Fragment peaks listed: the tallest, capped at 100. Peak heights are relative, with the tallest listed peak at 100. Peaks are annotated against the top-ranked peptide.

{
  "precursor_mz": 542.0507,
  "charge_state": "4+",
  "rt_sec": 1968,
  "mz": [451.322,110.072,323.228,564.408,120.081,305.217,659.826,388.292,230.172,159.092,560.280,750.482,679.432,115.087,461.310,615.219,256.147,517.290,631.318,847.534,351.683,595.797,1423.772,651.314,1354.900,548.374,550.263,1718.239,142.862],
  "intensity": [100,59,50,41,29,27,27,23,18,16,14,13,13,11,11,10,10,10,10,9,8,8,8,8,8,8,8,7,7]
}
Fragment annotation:
| m/z | ion |
|---|---|
| 451.322 | y1 |
| 564.408 | y2 |
| 750.482 | y3 |
| 847.534 | y4 |
| 560.280 | b7++ |
| 595.797 | b8++ |
| 631.318 | b9++ |
| 659.826 | b10++ |
| 110.072 | Imm-H |
| 159.092 | Imm-W |
| 305.217 | intact tag |
Candidate peptides:
* [TMTpro]-C[Carbamidomethyl]TTDHISAAGPWLK[TMTpro] - 99%
PTMs: a TMTpro tag on the N-terminus, carbamidomethylation on C1 and a TMTpro tag on K14; Molecular formula: C84[13C]14H155N21[15N]4O27S; Explained intensity: 57%; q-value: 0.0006; Source protein: Aconitate hydratase, mitochondrial (Aco2, Q99KI0); Organism: Mus musculus; Residues the ladder does not order: C1-S7

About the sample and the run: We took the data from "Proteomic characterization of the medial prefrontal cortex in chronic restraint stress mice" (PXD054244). Origin (species): Mus musculus. The protease used was trypsin. The experiment used Orbitrap Fusion Lumos as its mass spectrometer.